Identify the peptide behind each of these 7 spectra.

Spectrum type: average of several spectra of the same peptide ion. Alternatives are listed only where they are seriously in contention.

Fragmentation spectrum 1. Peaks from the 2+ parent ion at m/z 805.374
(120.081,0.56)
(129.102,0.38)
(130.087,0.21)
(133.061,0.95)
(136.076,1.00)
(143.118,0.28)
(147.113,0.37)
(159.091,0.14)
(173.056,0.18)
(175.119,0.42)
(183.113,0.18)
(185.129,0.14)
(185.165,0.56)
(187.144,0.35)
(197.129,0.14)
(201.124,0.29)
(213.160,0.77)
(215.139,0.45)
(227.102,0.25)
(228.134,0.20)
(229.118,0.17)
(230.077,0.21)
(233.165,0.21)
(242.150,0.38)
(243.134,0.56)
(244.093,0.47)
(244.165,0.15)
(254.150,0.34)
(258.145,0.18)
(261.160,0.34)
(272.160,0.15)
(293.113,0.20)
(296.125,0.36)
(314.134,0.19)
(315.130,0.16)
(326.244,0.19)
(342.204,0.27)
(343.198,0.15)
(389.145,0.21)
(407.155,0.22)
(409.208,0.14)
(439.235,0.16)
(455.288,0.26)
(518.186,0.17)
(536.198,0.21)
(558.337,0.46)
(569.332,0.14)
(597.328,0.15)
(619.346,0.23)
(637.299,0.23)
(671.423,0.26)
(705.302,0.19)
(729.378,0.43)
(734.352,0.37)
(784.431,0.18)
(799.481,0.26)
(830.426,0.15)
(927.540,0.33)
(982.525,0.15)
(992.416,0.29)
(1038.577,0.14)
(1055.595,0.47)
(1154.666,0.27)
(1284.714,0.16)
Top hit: ENYEIMTPESIGLN (90%)
Labelled peaks:
mz,ion
136.076,Y immonium
133.061,y_1
244.093,b_2
729.378,y_7
296.125,int(PES-H2O)
407.155,b_3
389.145,b_3-H2O
536.198,b_4
228.134,y_2-H2O
314.134,int(PES)
258.145,int(SIG)
229.118,y_2-NH3
518.186,b_4-H2O
597.328,int(PESIGL)
830.426,y_8

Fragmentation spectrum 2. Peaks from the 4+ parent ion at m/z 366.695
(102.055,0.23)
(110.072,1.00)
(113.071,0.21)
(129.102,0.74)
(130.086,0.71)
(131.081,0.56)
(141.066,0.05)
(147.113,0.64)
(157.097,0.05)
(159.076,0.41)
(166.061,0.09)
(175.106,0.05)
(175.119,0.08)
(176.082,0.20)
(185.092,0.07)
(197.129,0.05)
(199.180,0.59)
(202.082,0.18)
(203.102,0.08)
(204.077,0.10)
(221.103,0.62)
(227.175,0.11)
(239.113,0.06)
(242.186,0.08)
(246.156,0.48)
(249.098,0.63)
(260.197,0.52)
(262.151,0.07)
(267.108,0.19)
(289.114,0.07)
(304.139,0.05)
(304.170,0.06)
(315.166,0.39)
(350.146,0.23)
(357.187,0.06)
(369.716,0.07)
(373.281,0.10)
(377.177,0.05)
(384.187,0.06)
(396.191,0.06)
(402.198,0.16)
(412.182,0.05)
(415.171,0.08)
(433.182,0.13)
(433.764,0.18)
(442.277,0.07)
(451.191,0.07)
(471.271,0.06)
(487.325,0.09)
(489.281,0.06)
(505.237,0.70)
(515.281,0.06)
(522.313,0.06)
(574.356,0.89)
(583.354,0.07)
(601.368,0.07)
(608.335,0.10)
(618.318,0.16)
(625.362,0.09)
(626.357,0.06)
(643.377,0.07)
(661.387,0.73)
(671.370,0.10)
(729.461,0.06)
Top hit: EHTTEHLRAELK (90%)
Labelled peaks:
mz,ion
110.072,H immonium
129.102,y_1-H2O
130.086,y_1-NH3
147.113,y_1
249.098,b_2-H2O
260.197,y_2
102.055,a_1
350.146,b_3-H2O
267.108,b_2
433.764,y_7(2+)
402.198,b_10(3+)
242.186,y_2-H2O
451.191,b_4-H2O
729.461,y_6
239.113,a_2
357.187,int(RAE)
489.281,y_8-H2O(2+)

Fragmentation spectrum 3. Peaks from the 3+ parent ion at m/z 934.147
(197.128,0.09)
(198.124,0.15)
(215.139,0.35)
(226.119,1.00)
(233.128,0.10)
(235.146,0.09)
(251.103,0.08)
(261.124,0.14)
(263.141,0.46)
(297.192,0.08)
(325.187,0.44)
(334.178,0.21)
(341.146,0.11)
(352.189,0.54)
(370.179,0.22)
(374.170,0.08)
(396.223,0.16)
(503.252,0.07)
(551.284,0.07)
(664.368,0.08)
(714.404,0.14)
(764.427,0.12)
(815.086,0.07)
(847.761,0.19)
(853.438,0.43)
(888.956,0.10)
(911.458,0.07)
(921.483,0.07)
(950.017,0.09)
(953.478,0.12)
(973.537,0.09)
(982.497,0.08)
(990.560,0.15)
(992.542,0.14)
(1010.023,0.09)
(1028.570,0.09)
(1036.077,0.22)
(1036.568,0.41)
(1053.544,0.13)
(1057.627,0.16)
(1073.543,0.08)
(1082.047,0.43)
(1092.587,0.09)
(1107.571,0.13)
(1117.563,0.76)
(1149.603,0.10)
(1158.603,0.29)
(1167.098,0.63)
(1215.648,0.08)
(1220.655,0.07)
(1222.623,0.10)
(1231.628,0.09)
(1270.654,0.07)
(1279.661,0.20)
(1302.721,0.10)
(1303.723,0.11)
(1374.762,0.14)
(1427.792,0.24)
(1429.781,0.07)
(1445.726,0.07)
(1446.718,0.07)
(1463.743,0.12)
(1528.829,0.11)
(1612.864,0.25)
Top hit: EIPQVAGSLEEALN(deam)ELDLDREFLKA (90%)
Labelled peaks:
mz,ion
1117.563,y_20(2+)
1167.098,y_21(2+)
325.187,int(PQV)
1082.047,y_19(2+)
853.438,y_23(3+)
215.139,a_2
1158.603,y_21-NH3(2+)
1279.661,y_23(2+)
396.223,int(PQVA)
1053.544,y_18(2+)
953.478,y_16(2+)
1463.743,y_12
1222.623,y_22-NH3(2+)
888.956,y_15(2+)
1010.023,y_17(2+)
973.537,y_8-H2O
1073.543,y_19-NH3(2+)
1446.718,y_12-NH3
1270.654,y_23-H2O(2+)
1445.726,y_12-H2O

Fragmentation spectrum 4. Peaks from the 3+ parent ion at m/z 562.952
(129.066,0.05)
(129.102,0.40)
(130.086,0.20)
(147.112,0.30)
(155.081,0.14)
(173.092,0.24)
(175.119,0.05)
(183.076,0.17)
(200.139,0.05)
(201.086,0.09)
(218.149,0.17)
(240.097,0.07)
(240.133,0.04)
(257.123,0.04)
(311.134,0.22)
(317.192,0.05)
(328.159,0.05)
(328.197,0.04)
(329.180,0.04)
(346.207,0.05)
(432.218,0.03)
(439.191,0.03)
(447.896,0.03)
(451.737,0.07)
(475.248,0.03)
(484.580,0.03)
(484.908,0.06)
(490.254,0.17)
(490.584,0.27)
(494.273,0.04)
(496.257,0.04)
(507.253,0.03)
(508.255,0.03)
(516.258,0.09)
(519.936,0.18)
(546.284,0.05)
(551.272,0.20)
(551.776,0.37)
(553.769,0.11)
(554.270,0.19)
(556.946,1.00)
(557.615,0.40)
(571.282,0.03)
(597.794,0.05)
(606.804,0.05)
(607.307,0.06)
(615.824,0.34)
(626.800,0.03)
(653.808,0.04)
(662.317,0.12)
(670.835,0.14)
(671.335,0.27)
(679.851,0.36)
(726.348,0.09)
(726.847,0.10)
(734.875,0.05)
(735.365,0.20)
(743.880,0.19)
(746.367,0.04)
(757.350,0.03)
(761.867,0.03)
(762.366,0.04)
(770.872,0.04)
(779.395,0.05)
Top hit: EAQQKAEREAAEQAK (99%)
Labelled peaks:
mz,ion
556.946,precursor-H2O(3+)
129.102,y_1-H2O
551.776,y_10(2+)
679.851,y_12(2+)
615.824,y_11(2+)
147.112,y_1
173.092,a_2
311.134,b_3-H2O
130.086,y_1-NH3
743.880,y_13(2+)
519.936,y_14(3+)
218.149,y_2
183.076,b_2-H2O
662.317,b_12-H2O(2+)
726.847,b_13-H2O(2+) 13C
726.348,b_13-H2O(2+)
516.258,y_9(2+)
201.086,b_2
451.737,y_8(2+)
607.307,y_11-NH3(2+)
597.794,b_11-H2O(2+)
200.139,y_2-H2O
779.395,y_14(2+)
734.875,y_13-H2O(2+)
328.159,int(AQQ)
606.804,b_11(2+)
546.284,y_5
346.207,y_3
329.180,y_3-NH3
762.366,b_14-H2O(2+) 13C
257.123,int(QQ)
746.367,y_7
328.197,y_3-H2O
496.257,y_13(3+)
770.872,b_14(2+)
571.282,b_10(2+)
507.253,y_9-H2O(2+)
761.867,b_14-H2O(2+)
439.191,b_4-H2O
475.248,y_4

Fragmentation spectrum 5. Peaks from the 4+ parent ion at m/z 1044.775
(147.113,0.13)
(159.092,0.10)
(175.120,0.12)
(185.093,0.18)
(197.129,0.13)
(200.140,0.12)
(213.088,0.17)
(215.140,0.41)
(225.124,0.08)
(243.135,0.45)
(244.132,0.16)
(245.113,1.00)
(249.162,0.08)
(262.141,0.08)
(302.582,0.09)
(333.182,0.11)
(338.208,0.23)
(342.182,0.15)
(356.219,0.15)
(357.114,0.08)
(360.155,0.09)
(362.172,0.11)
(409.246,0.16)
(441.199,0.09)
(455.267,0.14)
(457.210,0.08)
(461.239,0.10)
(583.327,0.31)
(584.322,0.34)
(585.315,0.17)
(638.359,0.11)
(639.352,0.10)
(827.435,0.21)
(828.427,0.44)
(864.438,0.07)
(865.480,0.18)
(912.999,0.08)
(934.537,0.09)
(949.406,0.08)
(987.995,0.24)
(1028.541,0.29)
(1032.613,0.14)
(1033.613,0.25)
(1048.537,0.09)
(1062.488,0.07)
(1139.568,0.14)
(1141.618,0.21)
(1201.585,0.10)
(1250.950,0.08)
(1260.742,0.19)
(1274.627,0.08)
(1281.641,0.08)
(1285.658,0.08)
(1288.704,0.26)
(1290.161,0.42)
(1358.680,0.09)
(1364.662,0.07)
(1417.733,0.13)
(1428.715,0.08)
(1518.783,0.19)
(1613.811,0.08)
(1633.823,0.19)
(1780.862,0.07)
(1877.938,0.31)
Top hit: ELLAFDAPDLDLFHPAEVSPDDAIELAARAEQAALQADK (90%)
Labelled peaks:
mz,ion
245.113,y_2-NH3
243.135,b_2
1290.161,y_25(2+)
215.140,a_2
338.208,b_3-H2O
827.435,y_8-NH3
1141.618,y_22(2+)
185.093,int(SP)
213.088,int(PD)
409.246,b_4-H2O
244.132,y_2-H2O
356.219,b_3
1139.568,y_32(3+)
1417.733,b_26(2+)
147.113,y_1
333.182,y_3
1201.585,b_34(3+)
461.239,y_4
441.199,int(PDLD)
1048.537,y_20(2+)
1358.680,y_26(2+)
225.124,b_2-H2O
262.141,y_2
1281.641,y_25-NH3(2+)

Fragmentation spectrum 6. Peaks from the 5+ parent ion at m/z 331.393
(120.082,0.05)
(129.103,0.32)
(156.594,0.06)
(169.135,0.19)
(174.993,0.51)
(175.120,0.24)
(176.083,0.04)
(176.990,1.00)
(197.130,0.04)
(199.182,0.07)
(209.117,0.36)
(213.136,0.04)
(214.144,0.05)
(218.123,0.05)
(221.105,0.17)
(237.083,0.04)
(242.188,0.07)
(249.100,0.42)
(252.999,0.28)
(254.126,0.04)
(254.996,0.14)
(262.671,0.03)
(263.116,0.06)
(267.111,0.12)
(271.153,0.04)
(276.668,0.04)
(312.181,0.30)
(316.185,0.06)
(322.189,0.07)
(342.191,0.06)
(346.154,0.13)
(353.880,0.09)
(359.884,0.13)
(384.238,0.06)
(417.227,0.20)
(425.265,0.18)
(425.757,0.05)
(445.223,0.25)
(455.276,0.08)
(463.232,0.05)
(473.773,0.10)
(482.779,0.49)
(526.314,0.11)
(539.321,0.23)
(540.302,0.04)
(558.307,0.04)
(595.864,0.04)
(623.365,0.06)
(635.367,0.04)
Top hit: EHPVLLNRAPTLHR (99%)
Labelled peaks:
mz,ion
482.779,y_8(2+)
249.100,b_2-H2O
312.181,y_2
445.223,b_4-H2O
175.120,y_1
539.321,y_9(2+)
169.135,int(PV-CO)
425.265,y_3
346.154,b_3-H2O
359.884,y_9(3+)
267.111,b_2
526.314,y_4
473.773,y_8-H2O(2+)
455.276,int(LNRA)
322.189,y_8(3+)
156.594,y_2(2+)
623.365,y_5
342.191,int(NRA)
384.238,int(LNR)
463.232,b_4
425.757,y_7(2+)
271.153,int(NR)
595.864,y_10(2+)
558.307,b_5-H2O
213.136,y_3(2+)
197.130,int(PV)

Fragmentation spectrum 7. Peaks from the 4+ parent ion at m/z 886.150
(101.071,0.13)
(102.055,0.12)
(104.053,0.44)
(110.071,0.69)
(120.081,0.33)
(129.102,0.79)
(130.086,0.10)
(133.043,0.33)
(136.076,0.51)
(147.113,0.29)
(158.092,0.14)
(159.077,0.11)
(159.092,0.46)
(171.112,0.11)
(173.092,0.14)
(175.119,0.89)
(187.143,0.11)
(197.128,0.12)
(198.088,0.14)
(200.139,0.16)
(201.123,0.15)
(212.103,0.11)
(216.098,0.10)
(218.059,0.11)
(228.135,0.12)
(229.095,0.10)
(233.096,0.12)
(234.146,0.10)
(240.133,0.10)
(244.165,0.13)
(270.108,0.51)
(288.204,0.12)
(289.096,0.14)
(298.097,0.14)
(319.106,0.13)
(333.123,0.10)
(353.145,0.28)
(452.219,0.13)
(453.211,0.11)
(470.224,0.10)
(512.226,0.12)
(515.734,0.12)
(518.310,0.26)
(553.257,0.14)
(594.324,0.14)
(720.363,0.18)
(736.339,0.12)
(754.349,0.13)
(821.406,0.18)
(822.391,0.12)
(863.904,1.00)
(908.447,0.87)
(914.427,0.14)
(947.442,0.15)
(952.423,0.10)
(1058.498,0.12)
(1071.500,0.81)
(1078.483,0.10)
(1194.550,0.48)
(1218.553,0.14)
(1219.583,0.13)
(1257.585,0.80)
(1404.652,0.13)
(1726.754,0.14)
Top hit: ELTLHC(cam)PNTGAMTGC(cam)ATPGDTVWYSTSDNTKR (90%)
Labelled peaks:
mz,ion
863.904,y_15(2+)
175.119,y_1
908.447,y_8
1071.500,y_9
1257.585,y_10
110.071,H immonium
270.108,int(PGD)
136.076,Y immonium
1194.550,b_11
159.092,W immonium
104.053,M immonium
133.043,C(cam) immonium
518.310,y_4
720.363,y_6
821.406,y_7
201.123,int(TV)
947.442,b_8-H2O
594.324,b_5
158.092,y_1-NH3
553.257,b_10-H2O(2+)
1726.754,y_15
914.427,y_16(2+)
298.097,int(HC(cam))
173.092,int(AT)
198.088,int(NT-H2O)
289.096,int(GC(cam)A)
754.349,b_6
319.106,int(TGC(cam))
512.226,int(TLHC(cam))
233.096,int(MT)
102.055,a_1
736.339,b_6-H2O
1058.498,y_19(2+)
159.077,int(TG)
218.059,int(GC(cam))
212.103,int(PN)
333.123,int(C(cam)AT)
216.098,int(NT)
470.224,int(PGDTV)

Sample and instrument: The origin of the sample is Escherichia coli. Ion dissociation was performed by HCD.